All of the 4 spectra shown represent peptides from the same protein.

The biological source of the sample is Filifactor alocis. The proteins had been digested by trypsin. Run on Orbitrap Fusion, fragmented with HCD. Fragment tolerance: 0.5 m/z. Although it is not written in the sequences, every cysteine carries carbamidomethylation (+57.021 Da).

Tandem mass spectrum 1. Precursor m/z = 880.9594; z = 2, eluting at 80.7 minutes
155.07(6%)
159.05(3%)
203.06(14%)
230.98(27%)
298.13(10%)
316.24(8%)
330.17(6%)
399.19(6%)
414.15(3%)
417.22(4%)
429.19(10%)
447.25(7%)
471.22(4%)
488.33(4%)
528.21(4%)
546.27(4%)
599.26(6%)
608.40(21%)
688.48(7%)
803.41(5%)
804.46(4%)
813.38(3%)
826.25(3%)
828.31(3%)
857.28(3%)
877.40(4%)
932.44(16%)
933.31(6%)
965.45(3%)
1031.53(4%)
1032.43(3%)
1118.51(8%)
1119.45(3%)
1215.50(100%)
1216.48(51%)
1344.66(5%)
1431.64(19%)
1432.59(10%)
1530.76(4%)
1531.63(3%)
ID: VMVSEPSVEDTVSILR (very high, 99%)
Ions assigned: a2 at 203.06; b2 at 230.98; b3 at 330.17; b4-H2O at 399.19; b4 at 417.22; y4-NH3 at 471.22; y4 at 488.33; b5-H2O at 528.21; b5 at 546.27; y11-H2O++ at 599.26; y11++ at 608.40; y6 at 688.48; y7 at 803.41; y8 at 932.44; y8 isotope at 933.31; y9 at 1031.53; y10 at 1118.51; y10 isotope at 1119.45; y11 at 1215.50; y11 isotope at 1216.48; y12 at 1344.66; y13 at 1431.64; y13 isotope at 1432.59; y14 at 1530.76; y14 isotope at 1531.63

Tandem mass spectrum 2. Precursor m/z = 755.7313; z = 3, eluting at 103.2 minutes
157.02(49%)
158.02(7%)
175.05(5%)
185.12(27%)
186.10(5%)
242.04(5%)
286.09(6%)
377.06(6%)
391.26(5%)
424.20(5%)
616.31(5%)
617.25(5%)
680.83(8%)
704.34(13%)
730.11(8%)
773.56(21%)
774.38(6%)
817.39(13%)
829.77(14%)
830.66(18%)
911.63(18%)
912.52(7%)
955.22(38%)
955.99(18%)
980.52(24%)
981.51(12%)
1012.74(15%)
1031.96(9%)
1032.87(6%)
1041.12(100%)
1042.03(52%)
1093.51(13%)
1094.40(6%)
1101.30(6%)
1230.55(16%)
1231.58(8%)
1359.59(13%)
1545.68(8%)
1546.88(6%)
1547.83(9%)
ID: ALGDSYISVEHLYLSLISER (very high, 99%)
Ions assigned: a2 or y1-H2O at 157.02; y1 at 175.05; b2 at 185.12; b3 at 242.04; y2-H2O at 286.09; y3 at 391.26; y10++ at 616.31; y11++ at 680.83; y6 at 704.34; y12++ at 730.11; y13++ at 773.56; y7 at 817.39; y14++ at 829.77; y15++ at 911.63; y16++ at 955.22; y8 at 980.52; y17++ at 1012.74; y18-H2O++ at 1031.96; y18++ at 1041.12; y9 at 1093.51; y9 isotope at 1094.40; y10 at 1230.55; y10 isotope at 1231.58; y11 at 1359.59; y13 at 1545.68

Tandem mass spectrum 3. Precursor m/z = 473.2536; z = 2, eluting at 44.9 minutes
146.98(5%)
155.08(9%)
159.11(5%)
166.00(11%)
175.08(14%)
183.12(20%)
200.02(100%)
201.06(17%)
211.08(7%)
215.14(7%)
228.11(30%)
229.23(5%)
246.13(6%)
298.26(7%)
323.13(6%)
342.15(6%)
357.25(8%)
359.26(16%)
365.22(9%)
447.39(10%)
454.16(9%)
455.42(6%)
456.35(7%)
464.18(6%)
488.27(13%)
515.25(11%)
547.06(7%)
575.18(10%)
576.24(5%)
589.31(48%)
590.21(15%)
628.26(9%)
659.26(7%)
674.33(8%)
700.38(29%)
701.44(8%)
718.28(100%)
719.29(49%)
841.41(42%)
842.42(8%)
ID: NLETELAR (very high, 99%)
Ions assigned: y1 at 175.08; a2 at 200.02; b2-NH3 at 211.08; b2 at 228.11; y2 at 246.13; y3-NH3 at 342.15; b3 at 357.25; y3 at 359.26; p-H2O++ at 464.18; y4 at 488.27; y5 at 589.31; y5 isotope at 590.21; b6 at 700.38; b6 isotope at 701.44; y6 at 718.28; y6 isotope at 719.29

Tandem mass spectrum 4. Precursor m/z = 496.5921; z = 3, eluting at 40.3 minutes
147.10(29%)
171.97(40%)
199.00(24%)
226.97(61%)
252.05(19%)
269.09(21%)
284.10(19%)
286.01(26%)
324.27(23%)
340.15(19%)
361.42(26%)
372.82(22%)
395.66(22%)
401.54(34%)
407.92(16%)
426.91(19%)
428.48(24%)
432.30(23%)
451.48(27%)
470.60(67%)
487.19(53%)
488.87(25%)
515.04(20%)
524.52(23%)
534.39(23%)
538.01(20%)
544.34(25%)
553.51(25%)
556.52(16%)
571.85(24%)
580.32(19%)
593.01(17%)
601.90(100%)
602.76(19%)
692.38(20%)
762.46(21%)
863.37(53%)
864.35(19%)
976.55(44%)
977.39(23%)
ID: NGNPEITDLHLHK (very high, 99%)
Ions assigned: y1 at 147.10; b2 at 171.97; b3-NH3 at 269.09; y2 at 284.10; b3 at 286.01; y5++ at 324.27; y6-H2O++ at 372.82; y10+++ at 401.54; y7++ at 432.30; y8++ at 488.87; y4 at 534.39; y9-H2O++ at 544.34; y9++ at 553.51; y10++ at 601.90; y6 at 762.46; y7 at 863.37; y7 isotope at 864.35; y8 at 976.55; y8 isotope at 977.39

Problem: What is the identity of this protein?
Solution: Chaperone protein ClpB (clpB, D6GPV1).

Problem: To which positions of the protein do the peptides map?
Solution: NGNPEITDLHLHK (24-36), ALGDSYISVEHLYLSLISER (99-118), VMVSEPSVEDTVSILR (336-351), NLETELAR (826-833).

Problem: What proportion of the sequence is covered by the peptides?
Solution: Sequence coverage: 57/859 residues, 7%.